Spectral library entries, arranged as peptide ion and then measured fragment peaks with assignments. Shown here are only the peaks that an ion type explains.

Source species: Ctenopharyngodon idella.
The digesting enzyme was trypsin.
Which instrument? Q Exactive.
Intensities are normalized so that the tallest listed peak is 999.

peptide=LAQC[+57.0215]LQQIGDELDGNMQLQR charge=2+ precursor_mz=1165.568
101.0712 510 immonium Q
133.0430 97 immonium C(cam)
157.1335 108 a2
175.1188 430 y1
185.1284 118 b2
200.1026 141 internal AQ
242.1495 217 internal LQ
246.1264 227 internal C[+57.0215]L-CO
257.1233 154 internal QQ
274.1214 244 internal C[+57.0215]L
286.1518 76 y2-NH3
289.0963 208 internal QC[+57.0215]
303.1769 209 y2
313.1866 316 b3
360.1324 185 internal AQC[+57.0215]
370.2097 124 internal LQQ
402.1798 370 internal QC[+57.0215]L
416.2604 197 y3
445.2229 66 a4
473.2175 281 b4
530.2399 162 internal QC[+57.0215]LQ
544.3211 138 y4
558.3074 86 a5
586.3025 131 b5
675.3564 113 y5
714.3615 96 b6
825.3851 68 b7-NH3
842.4193 108 b7
846.4231 999 y7
961.4489 230 y8
1074.5334 177 y9
1185.5688 81 y10-H2O
1203.5782 298 y10
1318.6113 114 y11
1358.6041 85 y12-NH3
1375.6260 888 y12
1488.7111 339 y13
1599.7437 155 y14-NH3
1616.7765 139 y14
1727.8024 112 y15-NH3
1744.8174 78 y15
Probability: 0.99

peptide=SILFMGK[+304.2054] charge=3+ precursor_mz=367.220
104.0529 250 immonium M
173.1279 999 a2
201.1227 395 b2
226.1606 13 y1++
233.1641 220 internal LF-CO
261.1590 56 internal LF
305.2086 23 intact tag
314.2062 111 b3
451.3128 102 y1
508.3346 327 y2
639.3769 67 y3
Probability: 0.95